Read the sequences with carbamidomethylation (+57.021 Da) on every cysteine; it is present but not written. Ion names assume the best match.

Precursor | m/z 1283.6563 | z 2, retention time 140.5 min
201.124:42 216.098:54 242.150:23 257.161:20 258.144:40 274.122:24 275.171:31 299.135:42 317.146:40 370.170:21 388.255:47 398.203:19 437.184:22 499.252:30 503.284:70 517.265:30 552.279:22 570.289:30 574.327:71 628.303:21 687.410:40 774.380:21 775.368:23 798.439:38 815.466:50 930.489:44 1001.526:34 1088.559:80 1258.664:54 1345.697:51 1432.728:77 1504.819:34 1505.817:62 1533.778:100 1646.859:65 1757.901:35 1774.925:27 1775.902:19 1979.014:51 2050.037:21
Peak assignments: 275.171: y2, 388.255: y3, 503.284: y4, 687.410: y6, 815.466: y7, 930.489: y8, 1001.526: y9, 1088.559: y10, 1258.664: y12, 1345.697: y13, 1432.728: y14, 1533.778: y15, 1646.859: y16, 1774.925: y17, 1979.014: y19, 2050.037: y20, 201.124: b2, 517.265: b5, 257.161: y2-H2O, 258.144: y2-NH3, 798.439: y7-NH3, 1757.901: y17-NH3, 398.203: b4-H2O, 499.252: b5-H2O, 570.289: b6-H2O, 774.380: b8-H2O, 775.368: b8-NH3, 216.098: TN internal, 242.150: QL internal, 299.135: TNT-H2O internal, 317.146: TNT internal
Putative peptide: TVTNTAGFQLTSSGLSADQLADLQK (99%)
Elemental formula: C109H180N30O41
Theoretical neutral mass: 2565.2922 Da
Precursor error: +2.3 ppm
Intensity explained: 82%
Taxon: Caenorhabditis elegans
Residues whose order the peaks leave open: T1-V2, T3-T5, G7-F8, G14-L15, L20-A21, Q24-K25

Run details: Species in the dataset: Caenorhabditis elegans and Homo sapiens. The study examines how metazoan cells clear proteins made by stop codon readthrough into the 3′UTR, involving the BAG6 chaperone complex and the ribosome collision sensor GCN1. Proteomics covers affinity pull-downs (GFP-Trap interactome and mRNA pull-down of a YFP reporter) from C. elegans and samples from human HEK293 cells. Protein digestion was performed with trypsin. Spectra were recorded on Q Exactive HF using HCD fragmentation.